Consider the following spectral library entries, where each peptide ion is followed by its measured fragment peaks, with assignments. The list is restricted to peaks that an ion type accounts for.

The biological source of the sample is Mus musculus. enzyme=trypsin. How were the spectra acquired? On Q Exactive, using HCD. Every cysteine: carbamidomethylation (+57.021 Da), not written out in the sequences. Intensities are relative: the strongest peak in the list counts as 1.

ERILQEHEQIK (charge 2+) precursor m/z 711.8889
110.07 0.030 = Imm-H
129.10 0.153 = y1-H2O
130.09 0.047 = y1-NH3
147.11 0.108 = y1
260.20 0.120 = y2
269.12 0.034 = b2-NH3
370.25 0.038 = y3-H2O
371.23 0.037 = y3-NH3
388.26 0.082 = y3
453.75 0.108 = b7++
504.26 0.042 = y8-NH3++
517.30 0.050 = y4
518.27 0.204 = b8++
573.29 0.088 = b9-H2O++
582.29 1.000 = b9++
629.83 0.077 = b10-H2O++
638.84 0.316 = b10++
640.38 0.046 = b5
647.37 0.179 = y10++
654.36 0.100 = y5
702.89 0.520 = precursor-H2O++
769.42 0.137 = b6
783.40 0.029 = y6
906.48 0.091 = b7
1035.52 0.143 = b8
1163.57 0.050 = b9
Confidence in the match: 99%

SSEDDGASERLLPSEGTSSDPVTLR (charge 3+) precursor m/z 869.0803
185.06 0.077 = int SD-H2O
203.07 0.048 = int SD
231.06 0.325 = int DD
245.08 0.045 = int ED
286.10 0.124 = b3-H2O
296.12 0.138 = int PSE-H2O
314.13 0.083 = int PSE
332.11 0.045 = int SED
342.09 0.088 = int EDD-H2O
360.10 0.593 = int EDD
419.14 0.044 = b4
517.71 0.150 = b10++
534.17 0.048 = b5
565.24 0.085 = b11-H2O++
585.37 0.921 = y5
630.79 0.045 = b12++
664.34 0.156 = y13-H2O++
673.34 0.626 = y13++
700.40 0.130 = y6
787.44 0.199 = y7
874.47 0.350 = y8
928.99 0.069 = y17++
972.51 0.316 = y18++
975.51 0.125 = y9
1032.53 0.405 = y10
1036.54 0.265 = y20++
1094.06 0.181 = y21++
1147.49 0.226 = b11
1151.57 0.211 = y22++
1161.57 0.205 = y11
1162.57 0.259 = y11 isotope
1232.58 0.138 = a12
1242.56 0.094 = b12-H2O
1248.60 0.142 = y12
1260.57 1.000 = b12
1327.65 0.112 = y13-H2O
1345.66 0.708 = y13
Confidence in the match: 99%

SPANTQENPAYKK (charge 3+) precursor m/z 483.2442
101.07 0.115 = Imm-Q
102.06 0.308 = Imm-E
129.10 0.636 = y1-H2O
130.09 0.264 = y1-NH3
136.08 0.850 = Imm-Y
147.11 0.329 = y1
157.10 0.522 = a2
185.09 0.346 = b2
256.13 0.131 = b3
275.21 0.173 = y2
283.14 0.126 = int PAN
303.68 0.541 = y5++
332.16 0.137 = int PAY
370.17 0.163 = b4
438.27 0.258 = y3
471.22 0.234 = b5
509.31 0.225 = y4
596.80 0.158 = y10++
599.28 0.175 = b6
606.36 1.000 = y5
632.32 0.347 = y11++
703.38 0.124 = y6-NH3
711.30 0.116 = b7-NH3
720.41 0.174 = y6
728.32 0.169 = b7
849.45 0.173 = y7
Confidence in the match: 99%

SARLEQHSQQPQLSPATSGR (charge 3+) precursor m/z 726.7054
216.10 0.022 = int SQ
226.12 0.122 = int QP
315.18 0.023 = b3
339.20 0.034 = int PQL
344.16 0.020 = int SQQ
411.72 0.079 = b7++
420.22 0.025 = y4
426.24 0.020 = int PQLS
446.23 0.024 = b8-H2O++
449.74 0.019 = y9-H2O++
455.23 0.145 = b8++
498.76 0.019 = y10-NH3++
507.27 0.301 = y10++
510.26 0.149 = b9-H2O++
519.26 0.245 = b9++
557.31 0.082 = b5
562.30 0.074 = y11-H2O++
571.30 0.019 = y11++
574.29 0.078 = b10-H2O++
574.78 0.134 = b10-NH3++
583.29 0.952 = b10++
588.31 0.328 = y6
631.81 0.070 = b11++
675.34 0.366 = y7
685.36 0.082 = b6
695.84 0.253 = b12++
720.70 0.055 = precursor-H2O+++
721.03 0.337 = precursor-NH3+++
752.39 0.150 = b13++
786.90 0.031 = b14-H2O++
787.40 0.055 = b14-NH3++
788.43 0.280 = y8
795.90 0.086 = b14++
822.42 0.177 = b7
909.45 0.064 = b8
916.49 0.080 = y9
1013.54 1.000 = y10
1037.52 0.120 = b9
1137.58 0.025 = a10
1141.60 0.084 = y11
1165.57 0.269 = b10
1269.67 0.022 = y12
1356.69 0.036 = y13
Confidence in the match: 99%

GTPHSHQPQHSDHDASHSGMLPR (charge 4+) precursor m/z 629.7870
207.13 0.071 = int PH-CO
225.10 0.153 = int HS
235.12 0.274 = int PH
238.12 0.115 = b3-H2O
255.15 0.094 = y2-NH3
353.16 0.098 = int SHQ
385.26 0.071 = y3
399.21 0.222 = y7++
442.73 0.082 = y8++
478.24 0.162 = y9++
516.24 0.079 = y14+++
573.32 0.391 = y5
590.27 0.757 = y21++++
590.52 0.820 = y21++++ isotope
604.28 0.260 = y11++
625.28 0.997 = precursor-H2O++++
625.53 1.000 = precursor-NH3++++
660.35 0.645 = y6
661.81 0.073 = y12++
679.64 0.152 = y18+++
705.32 0.236 = y13++
708.65 0.254 = y19+++
727.33 0.111 = b7-H2O
745.35 0.068 = b7
749.00 0.106 = b21+++
754.34 0.205 = y20+++
764.85 0.086 = y14-H2O++
772.33 0.132 = b14-H2O++
773.85 0.308 = y14++
781.35 0.138 = b14++
786.70 0.075 = y21+++
797.42 0.083 = y7
851.37 0.078 = b16-H2O++
851.86 0.136 = b16-NH3++
884.45 0.079 = y8
886.41 0.201 = y16++
955.49 0.090 = y9
1070.53 0.075 = y10
Confidence in the match: 99%